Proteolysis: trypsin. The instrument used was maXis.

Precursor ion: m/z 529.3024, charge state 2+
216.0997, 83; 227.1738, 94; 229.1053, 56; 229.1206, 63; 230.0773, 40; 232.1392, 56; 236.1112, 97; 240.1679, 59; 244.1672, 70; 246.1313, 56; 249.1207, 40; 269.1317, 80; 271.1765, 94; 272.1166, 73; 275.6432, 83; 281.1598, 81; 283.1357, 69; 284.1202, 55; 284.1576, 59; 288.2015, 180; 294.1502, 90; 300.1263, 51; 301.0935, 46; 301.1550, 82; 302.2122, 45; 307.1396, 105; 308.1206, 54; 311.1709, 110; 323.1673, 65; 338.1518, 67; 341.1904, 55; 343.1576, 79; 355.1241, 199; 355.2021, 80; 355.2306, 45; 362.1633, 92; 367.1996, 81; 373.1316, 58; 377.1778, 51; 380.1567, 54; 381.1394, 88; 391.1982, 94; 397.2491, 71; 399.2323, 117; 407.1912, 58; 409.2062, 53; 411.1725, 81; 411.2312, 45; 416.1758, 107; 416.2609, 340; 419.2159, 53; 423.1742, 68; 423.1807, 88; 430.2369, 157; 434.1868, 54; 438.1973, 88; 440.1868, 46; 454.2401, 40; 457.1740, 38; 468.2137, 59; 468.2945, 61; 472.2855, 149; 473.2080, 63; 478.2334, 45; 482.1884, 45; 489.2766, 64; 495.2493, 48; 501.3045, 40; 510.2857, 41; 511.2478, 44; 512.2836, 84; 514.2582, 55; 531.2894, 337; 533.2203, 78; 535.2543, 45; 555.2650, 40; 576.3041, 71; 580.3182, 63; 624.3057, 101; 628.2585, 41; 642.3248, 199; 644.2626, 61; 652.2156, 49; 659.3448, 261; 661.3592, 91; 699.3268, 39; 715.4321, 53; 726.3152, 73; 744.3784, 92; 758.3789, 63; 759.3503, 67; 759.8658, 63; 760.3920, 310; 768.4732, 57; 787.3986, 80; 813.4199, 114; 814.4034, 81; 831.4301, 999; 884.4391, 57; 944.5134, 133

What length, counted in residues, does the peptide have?
Residues: 9.

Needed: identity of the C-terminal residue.
R = arginine.

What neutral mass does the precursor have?
It is 1056.590 Da, since (m/z − 1.00728) × 2 gives that value.

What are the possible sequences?
1. LLATQDQLR (prob. 99%)

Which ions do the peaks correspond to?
{"227.1738": "b2", "271.1765": "y2-NH3", "288.2015": "y2", "399.2323": "y3-NH3", "416.1758": "internal ATQD", "416.2609": "y3", "510.2857": "b5-NH3", "514.2582": "y4-NH3", "531.2894": "y4", "642.3248": "y5-NH3", "659.3448": "y5", "760.3920": "y6", "813.4199": "y7-H2O", "814.4034": "y7-NH3", "831.4301": "y7", "944.5134": "y8"}

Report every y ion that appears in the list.
y2, y3, y4, y5, y6, y7 and y8.

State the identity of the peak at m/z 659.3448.
The signal at m/z 659.3448 is annotated y5: the last 5 residues (QDQLR), charge 1+.

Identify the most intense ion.
The identity of the m/z 831.4301 peak is y7: the last 7 residues (ATQDQLR), charge 1+.